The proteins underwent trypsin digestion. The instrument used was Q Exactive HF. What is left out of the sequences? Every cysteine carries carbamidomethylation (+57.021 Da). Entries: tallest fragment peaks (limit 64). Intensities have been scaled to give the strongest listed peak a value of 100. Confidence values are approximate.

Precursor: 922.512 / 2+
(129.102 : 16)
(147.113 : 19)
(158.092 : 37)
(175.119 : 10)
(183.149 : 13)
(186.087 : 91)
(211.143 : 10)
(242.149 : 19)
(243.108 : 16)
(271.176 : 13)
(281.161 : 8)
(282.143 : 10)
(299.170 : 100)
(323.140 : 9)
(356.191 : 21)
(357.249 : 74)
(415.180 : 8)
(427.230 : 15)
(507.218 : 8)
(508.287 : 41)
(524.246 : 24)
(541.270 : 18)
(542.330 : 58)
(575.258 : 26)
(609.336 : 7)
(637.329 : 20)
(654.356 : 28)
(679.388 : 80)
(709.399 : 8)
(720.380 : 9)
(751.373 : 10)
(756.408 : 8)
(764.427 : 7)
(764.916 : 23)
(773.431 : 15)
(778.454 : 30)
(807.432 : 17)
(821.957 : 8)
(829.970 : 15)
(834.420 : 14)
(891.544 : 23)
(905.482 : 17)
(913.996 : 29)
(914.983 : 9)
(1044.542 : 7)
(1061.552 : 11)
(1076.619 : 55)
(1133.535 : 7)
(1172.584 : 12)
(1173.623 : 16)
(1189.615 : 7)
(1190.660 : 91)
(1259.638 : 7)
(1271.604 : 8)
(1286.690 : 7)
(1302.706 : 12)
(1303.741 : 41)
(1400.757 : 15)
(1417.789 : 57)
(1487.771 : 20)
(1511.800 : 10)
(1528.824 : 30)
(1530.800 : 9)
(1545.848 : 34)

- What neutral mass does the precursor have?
  With 1.00728 as the proton mass, (m/z − 1.00728) × 2 = 1843.009 Da.

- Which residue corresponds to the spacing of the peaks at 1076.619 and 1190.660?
  The two peaks differ by 114.041; this matches asparagine (N), residue mass 114.043.

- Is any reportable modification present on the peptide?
  None.

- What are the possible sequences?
  * NAIQNLNGQLVHGQPIK (99%)

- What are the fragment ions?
  147.113 y1+
357.249 y3+
542.330 y5+
679.388 y6+
778.454 y7+
891.544 y8+
1076.619 y10+
1190.660 y11+
1303.741 y12+
1417.789 y13+
709.399 y13++
1545.848 y14+
773.431 y14++
829.970 y15++
186.087 b2+
299.170 b3+
427.230 b4+
541.270 b5+
654.356 b6+
1487.771 b14+
129.102 y1-H2O+
1400.757 y13-NH3+
1528.824 y14-NH3+
764.916 y14-NH3++
281.161 b3-H2O+
282.143 b3-NH3+
524.246 b5-NH3+
637.329 b6-NH3+
751.373 b7-NH3+
158.092 a2+
271.176 a3+
913.996 precursor-NH3++
183.149 internal PI-CO
211.143 internal PI
242.149 internal IQ
243.108 internal QN
356.191 internal IQN

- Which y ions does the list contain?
  y1, y3, y5, y6, y7, y8, y10, y11, y12, y13, y14 and y15.

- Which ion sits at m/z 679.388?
  At m/z 679.388: y6+, corresponding to the last 6 residues (HGQPIK), charge 1+.

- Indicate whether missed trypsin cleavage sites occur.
  Missed sites: 0.

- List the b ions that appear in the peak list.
  b2, b3, b4, b5, b6 and b14.